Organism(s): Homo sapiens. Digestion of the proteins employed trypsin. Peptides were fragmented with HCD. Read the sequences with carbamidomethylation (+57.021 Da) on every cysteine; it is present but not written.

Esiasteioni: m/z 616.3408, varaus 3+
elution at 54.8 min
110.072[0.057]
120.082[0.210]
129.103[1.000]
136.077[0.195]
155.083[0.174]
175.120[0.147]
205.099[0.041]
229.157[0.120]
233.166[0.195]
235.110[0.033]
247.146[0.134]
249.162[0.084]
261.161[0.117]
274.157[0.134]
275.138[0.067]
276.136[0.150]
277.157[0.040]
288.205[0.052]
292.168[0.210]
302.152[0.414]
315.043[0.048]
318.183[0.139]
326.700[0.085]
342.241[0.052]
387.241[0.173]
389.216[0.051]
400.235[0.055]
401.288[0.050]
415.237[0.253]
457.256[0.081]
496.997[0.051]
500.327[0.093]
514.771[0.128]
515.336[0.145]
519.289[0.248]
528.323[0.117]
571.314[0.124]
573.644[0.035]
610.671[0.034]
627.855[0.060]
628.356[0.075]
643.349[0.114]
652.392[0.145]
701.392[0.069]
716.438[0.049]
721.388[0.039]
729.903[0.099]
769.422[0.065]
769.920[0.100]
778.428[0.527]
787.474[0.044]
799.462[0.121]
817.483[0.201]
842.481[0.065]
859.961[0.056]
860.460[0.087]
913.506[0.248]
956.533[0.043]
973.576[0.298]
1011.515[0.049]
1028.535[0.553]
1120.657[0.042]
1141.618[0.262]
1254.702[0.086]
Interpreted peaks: 110.072: imm(H) | 120.082: imm(F) | 136.077: imm(Y) | 155.083: internal PG | 175.120: y1 | 205.099: internal GF | 233.166: internal FL-CO | 261.161: internal FL | 274.157: b2-H2O | 275.138: b2-NH3 | 288.205: y2 | 292.168: b2 | 302.152: internal PGF | 318.183: y5-NH3 2+ | 326.700: y5 2+ | 400.235: y6 2+ | 401.288: y3 | 415.237: internal PGFL | 457.256: y7 2+ | 514.771: y8 2+ | 515.336: y4 | 519.289: y13 3+ | 528.323: internal PGFLL | 571.314: y9 2+ | 573.644: y14 3+ | 610.671: prec-NH3 3+ | 627.855: y10 2+ | 628.356: y10 2+ M+1 | 643.349: internal PGFLLN[+0.9840] | 652.392: y5 | 701.392: y11 2+ | 721.388: y12-NH3 2+ | 729.903: y12 2+ | 769.920: y13-NH3 2+ | 778.428: y13 2+ | 799.462: y6 | 859.961: y14 2+ | 860.460: y14 2+ M+1 | 913.506: y7 | 1011.515: y8-NH3 | 1028.535: y8 | 1141.618: y9 | 1254.702: y10
Possible identities:
#1 KYPGFLLN[+0.9840]NFHNLLR (99%)
Modifications: deamidation on N8
Molecular formula: C88H131N23O21
Calculated monoisotopic mass: 1845.9890 Da
Protein match: Short transient receptor potential channel 4-associated protein (TRPC4AP, Q8TEL6)
Species: Homo sapiens
Observed mass: 1846.001 Da
Residues whose order the peaks leave open: none